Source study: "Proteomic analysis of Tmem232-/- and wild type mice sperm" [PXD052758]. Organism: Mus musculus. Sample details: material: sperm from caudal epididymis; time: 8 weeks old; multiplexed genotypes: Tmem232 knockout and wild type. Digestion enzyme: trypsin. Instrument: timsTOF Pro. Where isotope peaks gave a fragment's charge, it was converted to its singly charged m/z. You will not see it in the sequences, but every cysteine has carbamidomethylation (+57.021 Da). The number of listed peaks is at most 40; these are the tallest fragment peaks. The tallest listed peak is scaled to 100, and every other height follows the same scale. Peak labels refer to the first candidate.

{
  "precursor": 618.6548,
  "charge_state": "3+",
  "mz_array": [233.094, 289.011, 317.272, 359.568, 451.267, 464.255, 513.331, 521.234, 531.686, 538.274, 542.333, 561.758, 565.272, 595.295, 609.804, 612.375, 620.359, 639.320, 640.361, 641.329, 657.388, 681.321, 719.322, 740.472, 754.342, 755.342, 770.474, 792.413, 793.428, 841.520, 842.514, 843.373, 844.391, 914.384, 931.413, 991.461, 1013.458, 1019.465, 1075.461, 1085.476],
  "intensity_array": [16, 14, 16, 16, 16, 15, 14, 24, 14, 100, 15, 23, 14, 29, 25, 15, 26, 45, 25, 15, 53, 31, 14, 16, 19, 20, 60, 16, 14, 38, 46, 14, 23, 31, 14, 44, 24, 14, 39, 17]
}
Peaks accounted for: 538.274: y4 | 639.320: y5 +T | 754.342: y6 +D | 914.384: y7 +C | 1013.458: y8 +V | 657.388: b7 | 770.474: b8 +L | 841.520: b9 +A | 640.361: b7-NH3
Plausible peptides:
- KTTGLVGLAVCDTPHER | strong
PTMs: only the fixed ones
Molecular formula: C78H132N24O26S
Mass error: -2.1 ppm
Matched intensity: 39%
Species: Mus musculus
Neutral mass: 1852.943 Da